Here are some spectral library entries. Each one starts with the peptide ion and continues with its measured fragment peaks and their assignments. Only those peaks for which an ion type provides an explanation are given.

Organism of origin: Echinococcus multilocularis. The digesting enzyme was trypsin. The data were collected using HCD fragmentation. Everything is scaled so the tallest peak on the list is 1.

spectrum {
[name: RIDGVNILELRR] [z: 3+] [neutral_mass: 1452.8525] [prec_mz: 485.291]
         m/e       I(rel)          Ion
======================================
     102.056        0.223        imm E
     112.087        0.290    imm R-NH3
     157.109        0.160       y1-H2O
     175.119        1.000           y1
     222.655        0.410         y3++
     357.223        0.126           a3
     385.219        0.319           b3
     442.238        0.313           b4
     479.615        0.450 precursor-NH3+++
     513.316        0.174           a5
     535.331        0.374         y9++
     541.310        0.394           b5
     556.321        0.283       y4-NH3
     573.351        0.134           y4
     592.844        0.160        y10++
     638.330        0.181       b6-NH3
     640.874        0.185    y11-NH3++
     649.386        0.407        y11++
     655.350        0.723           b6
     669.403        0.253       y5-NH3
     686.433        0.126           y5
     740.438        0.176           a7
     768.434        0.177           b7
    1010.560        0.136           b9
}
How sure: secure

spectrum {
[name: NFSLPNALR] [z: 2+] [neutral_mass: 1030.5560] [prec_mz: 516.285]
         m/e       I(rel)          Ion
======================================
      86.097        1.000      imm L/I
      87.056        0.081           a1
     120.081        0.777        imm F
     158.093        0.049       y1-NH3
     175.119        0.321           y1
     234.123        0.343           a2
     245.094        0.066       b2-NH3
     262.119        0.135           b2
     271.177        0.044       y2-NH3
     283.141        0.055 internal PNA
     288.203        0.145           y2
     331.139        0.155       b3-H2O
     359.240        0.043           y3
     570.337        0.360           y5
     683.419        0.091           y6
     770.453        0.274           y7
}
How sure: secure

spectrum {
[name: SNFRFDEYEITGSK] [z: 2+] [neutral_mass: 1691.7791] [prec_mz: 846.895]
         m/e       I(rel)          Ion
======================================
     120.081        0.139        imm F
     129.102        0.636       y1-H2O
     130.086        0.238       y1-NH3
     136.076        0.355        imm Y
     147.113        0.400           y1
     202.083        0.162           b2
     216.135        0.144       y2-H2O
     234.145        0.341           y2
     291.166        0.528           y3
     374.204        0.083       y4-H2O
     392.214        0.682           y4
     767.346        0.319           b6
     896.392        0.258           b7
     926.448        0.081           y8
    1059.452        0.208           b8
    1160.502        0.158           a9
    1188.495        1.000           b9
    1273.589        0.134          a10
    1301.577        0.221          b10
    1374.639        0.090          a11
    1402.628        0.080          b11
}
How sure: secure

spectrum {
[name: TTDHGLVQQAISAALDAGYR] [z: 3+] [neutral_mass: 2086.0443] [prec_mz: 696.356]
         m/e       I(rel)          Ion
======================================
     157.133        0.075 internal AI-CO
     158.093        0.054       y1-NH3
     159.076        0.067  internal SA
     172.108        0.036 internal QA-CO
     175.120        0.149           y1
     183.113        0.036 internal IS-H2O
     185.129        0.065  internal AI
     200.103        0.040  internal QA
     201.123        0.048  internal IS
     228.134        0.068  internal VQ
     230.114        0.070 internal SAA
     257.125        0.078  internal QQ
     300.158        0.041 internal ALD
     321.157        0.041       y2-NH3
     338.181        0.050           y2
     378.177        0.042       y3-NH3
     395.202        0.095           y3
     417.709        0.095     b8-H2O++
     418.203        0.037     b8-NH3++
     426.713        0.163         b8++
     449.217        0.054       y4-NH3
     455.189        0.048           b4
     466.241        0.728           y4
     481.736        0.043     b9-H2O++
     482.234        0.081     b9-NH3++
     490.743        0.248         b9++
     512.205        0.057           b5
     517.256        0.077    b10-H2O++
     526.265        0.180        b10++
     581.268        0.333           y5
     607.283        0.041       b6-H2O
     617.316        0.041    b12-H2O++
     625.294        0.276           b6
     694.351        0.288           y6
     706.351        0.057       b7-H2O
     724.361        0.351           b7
     765.390        0.508           y7
     836.431        0.402           y8
     852.423        0.311           b8
     905.440        0.059       y9-H2O
     923.458        1.000           y9
     980.484        0.158           b9
    1034.490        0.050      b10-NH3
    1036.543        0.350          y10
    1051.521        0.271          b10
    1107.576        0.081          y11
}
How sure: secure

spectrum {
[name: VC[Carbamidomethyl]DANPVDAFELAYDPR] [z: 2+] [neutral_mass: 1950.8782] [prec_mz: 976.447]
         m/e       I(rel)          Ion
======================================
     136.076        0.031        imm Y
     158.092        0.013       y1-NH3
     169.133        0.033 internal PV-CO
     175.119        0.119           y1
     186.087        0.013  internal AN
     187.071        0.016  internal DA
     197.129        0.015  internal PV
     212.104        0.011  internal NP
     232.111        0.029           a2
     254.160        0.022       y2-H2O
     255.145        0.034       y2-NH3
     260.107        0.101           b2
     272.172        1.000           y2
     276.065        0.072 internal C[Carbamidomethyl]D
     301.115        0.024 internal DAN
     312.155        0.034 internal PVD
     347.102        0.090 internal C[Carbamidomethyl]DA
     375.134        0.119           b3
     383.191        0.019 internal PVDA
     418.176        0.018           a4
     446.172        0.039           b4
     461.144        0.056 internal C[Carbamidomethyl]DAN
     530.262        0.015 internal PVDAF
     543.188        0.039       b5-NH3
     560.214        0.040           b5
     621.303        0.041           y5
     640.242        0.014       b6-NH3
     659.302        0.019 internal PVDAFE
     734.392        0.032           y6
     863.428        0.034           y7
    1010.497        0.036           y8
    1081.534        0.054           y9
    1196.560        0.048          y10
    1295.621        0.019          y11
    1392.677        0.129          y12
    1506.717        0.023          y13
}
How sure: secure